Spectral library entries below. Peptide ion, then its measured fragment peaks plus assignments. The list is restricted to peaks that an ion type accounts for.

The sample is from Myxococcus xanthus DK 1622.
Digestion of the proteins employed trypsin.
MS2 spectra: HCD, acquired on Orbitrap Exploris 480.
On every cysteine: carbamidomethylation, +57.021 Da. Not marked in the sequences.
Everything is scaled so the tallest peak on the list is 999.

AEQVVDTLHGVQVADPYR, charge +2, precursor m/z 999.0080
[258.108:21] <internal-EQ>
[329.145:277] <b3>
[400.218:51] <a4>
[418.207:41] <y3-NH3>
[428.214:213] <b4>
[435.235:999] <y3>
[467.225:27] <internal-DTLH>
[527.282:82] <b5>
[550.263:63] <y4>
[566.293:71] <b11-H2O^2+>
[571.293:36] <y10^2+>
[621.298:82] <y5>
[642.307:51] <b6>
[678.359:61] <y12^2+>
[720.364:48] <y6>
[725.344:35] <b7-H2O>
[735.870:61] <y13^2+>
[743.359:74] <b7>
[785.404:91] <y14^2+>
[834.937:57] <y15^2+>
[838.431:53] <b8-H2O>
[848.426:108] <y7>
[856.444:55] <b8>
[890.454:50] <y16-NH3^2+>
[898.968:57] <y16^2+>
[899.470:74] <y16^2+ M+1>
[947.491:49] <y8>
[963.492:20] <y17^2+>
[965.509:39] <a9>
[990.000:85] <precursor-H2O^2+>
[990.501:185] <precursor-NH3^2+>
[993.499:164] <b9>
[1004.516:360] <y9>
[1050.520:50] <b10>
[1141.575:414] <y10>
[1149.586:100] <b11>
[1254.659:106] <y11>
[1277.639:45] <b12>
[1355.708:143] <y12>
[1376.718:47] <b13>
[1377.712:47] <b13 M+1>
[1470.734:217] <y13>
[1562.782:413] <b15>
[1569.802:146] <y14>
[1668.873:30] <y15>
Match confidence: almost certain, 99%

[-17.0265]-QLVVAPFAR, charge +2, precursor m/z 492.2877
[296.197:134] <a3>
[324.191:329] <b3>
[393.220:52] <y3>
[395.266:136] <a4>
[423.262:238] <b4>
[473.255:63] <y4-NH3>
[490.277:989] <y4>
[561.315:999] <y5>
[573.347:37] <b6-H2O>
[660.385:588] <y6>
[759.451:61] <y7>
Match confidence: almost certain, 99%

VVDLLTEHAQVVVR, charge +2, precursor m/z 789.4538
[314.171:649] <b3>
[399.260:171] <a4>
[427.255:297] <b4>
[519.788:197] <y9^2+>
[632.868:341] <y11^2+>
[671.428:304] <y6>
[690.387:361] <y12^2+>
[808.483:575] <y7>
[937.517:450] <y8>
[1038.570:999] <y9>
[1151.650:436] <y10>
[1379.757:214] <y12>
Match confidence: almost certain, 99%

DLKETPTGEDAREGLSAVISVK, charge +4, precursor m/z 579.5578
[273.185:60] <y5^2+>
[333.214:285] <y3>
[342.684:62] <b6^2+>
[352.220:53] <y7^2+>
[359.195:70] <internal-KET>
[384.200:91] <b7-H2O^2+>
[412.709:55] <b8-H2O^2+>
[446.297:294] <y4>
[468.242:58] <b4-H2O>
[486.257:95] <b4>
[545.365:249] <y5>
[569.295:155] <b5-H2O>
[575.056:512] <precursor-H2O^4+>
[575.306:817] <precursor-NH3^4+>
[576.977:123] <y17^3+>
[587.304:580] <b5>
[615.366:354] <y12^2+>
[616.398:172] <y6>
[672.878:517] <y13^2+>
[696.371:98] <y20^3+>
[703.440:204] <y7>
[737.399:249] <y14^2+>
[741.349:83] <b14-H2O^2+>
[750.356:123] <b14^2+>
[756.908:96] <y15-H2O^2+>
[765.910:999] <y15^2+>
[785.406:65] <b7>
[798.390:55] <b15-NH3^2+>
[806.891:83] <b15^2+>
[816.434:298] <y16^2+>
[841.404:150] <b16-H2O^2+>
[864.959:52] <y17^2+>
[865.459:65] <y17^2+ M+1>
[876.927:90] <b17-H2O^2+>
[926.959:52] <b18-NH3^2+>
Match confidence: almost certain, 99%